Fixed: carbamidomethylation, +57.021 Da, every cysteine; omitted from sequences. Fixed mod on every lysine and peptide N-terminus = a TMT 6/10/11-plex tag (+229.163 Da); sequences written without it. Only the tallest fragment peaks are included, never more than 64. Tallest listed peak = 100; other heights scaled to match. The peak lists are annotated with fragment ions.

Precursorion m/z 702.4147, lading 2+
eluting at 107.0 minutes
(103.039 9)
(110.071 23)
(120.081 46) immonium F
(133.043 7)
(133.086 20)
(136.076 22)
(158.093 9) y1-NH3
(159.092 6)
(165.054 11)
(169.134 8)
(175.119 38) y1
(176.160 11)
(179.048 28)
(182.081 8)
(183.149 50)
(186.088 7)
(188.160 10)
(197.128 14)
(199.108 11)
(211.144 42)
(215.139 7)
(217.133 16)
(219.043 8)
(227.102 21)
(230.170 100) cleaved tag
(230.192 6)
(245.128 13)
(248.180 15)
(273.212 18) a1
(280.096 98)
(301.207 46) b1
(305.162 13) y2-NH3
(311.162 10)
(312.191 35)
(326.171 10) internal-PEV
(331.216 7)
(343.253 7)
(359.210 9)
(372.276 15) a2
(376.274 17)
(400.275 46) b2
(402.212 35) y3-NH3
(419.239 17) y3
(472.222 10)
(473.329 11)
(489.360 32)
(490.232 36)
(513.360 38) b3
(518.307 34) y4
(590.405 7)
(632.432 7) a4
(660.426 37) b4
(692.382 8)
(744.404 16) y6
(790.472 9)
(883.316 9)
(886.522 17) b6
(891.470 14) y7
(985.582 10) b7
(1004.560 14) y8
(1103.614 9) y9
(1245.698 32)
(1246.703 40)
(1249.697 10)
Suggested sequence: AVLFPEVPFR [99%]
Molecular formula: C66[13C]4H107N14[15N]O15
Calculated mass: 1402.8176 Da
Error: -1.9 ppm
Explained intensity: 44%
From protein: Mucin 5AC, oligomeric mucus/gel-forming (A0A9L0SP35)

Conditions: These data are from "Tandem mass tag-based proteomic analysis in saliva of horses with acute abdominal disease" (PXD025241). The sample derives from Equus caballus. Sample details: material: saliva; mixed conditions: acute abdominal disease and healthy horses with pooled internal standard. Proteins were subjected to digestion with trypsin. What were the spectra measured on? Q Exactive Plus.